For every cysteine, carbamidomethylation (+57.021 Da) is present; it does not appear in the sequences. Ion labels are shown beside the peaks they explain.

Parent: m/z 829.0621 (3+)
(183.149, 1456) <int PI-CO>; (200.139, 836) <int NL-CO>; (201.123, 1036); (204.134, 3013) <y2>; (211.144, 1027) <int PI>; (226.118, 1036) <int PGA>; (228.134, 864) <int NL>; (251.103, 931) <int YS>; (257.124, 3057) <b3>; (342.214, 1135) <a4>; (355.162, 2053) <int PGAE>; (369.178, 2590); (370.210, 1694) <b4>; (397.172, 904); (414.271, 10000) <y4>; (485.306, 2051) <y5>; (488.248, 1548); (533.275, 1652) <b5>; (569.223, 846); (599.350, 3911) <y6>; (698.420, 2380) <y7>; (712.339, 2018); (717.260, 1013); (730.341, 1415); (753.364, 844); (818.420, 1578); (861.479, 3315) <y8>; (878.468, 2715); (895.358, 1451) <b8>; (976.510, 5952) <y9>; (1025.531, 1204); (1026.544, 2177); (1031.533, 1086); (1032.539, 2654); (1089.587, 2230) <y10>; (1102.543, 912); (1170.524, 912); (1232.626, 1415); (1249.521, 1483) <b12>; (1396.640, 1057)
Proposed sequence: AANLYSCDPGAEFLDYVNAPIGK
Match confidence: very high, 99%
Modified residues: only the fixed ones | Formula: C111H165N27O36S | Calculated monoisotopic mass: 2484.1631 Da | Explained intensity: 65% | Cleavages seen: 13 of 22 | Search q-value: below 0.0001 | Observed mass: 2484.164 Da | Order not fixed by the main ion series: A1-N3, S6-D8, P9-E12, P20-I21, G22-K23

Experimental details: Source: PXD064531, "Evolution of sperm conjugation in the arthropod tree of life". Sample conditions: organism: Cuerna striata; material: spermatostyles (pooled from several males); extract: SDS-PAGE gel slice, in-gel tryptic digest; fraction: gel slice 3. Proteolytic enzyme: trypsin. MS/MS acquired on Orbitrap Fusion Lumos.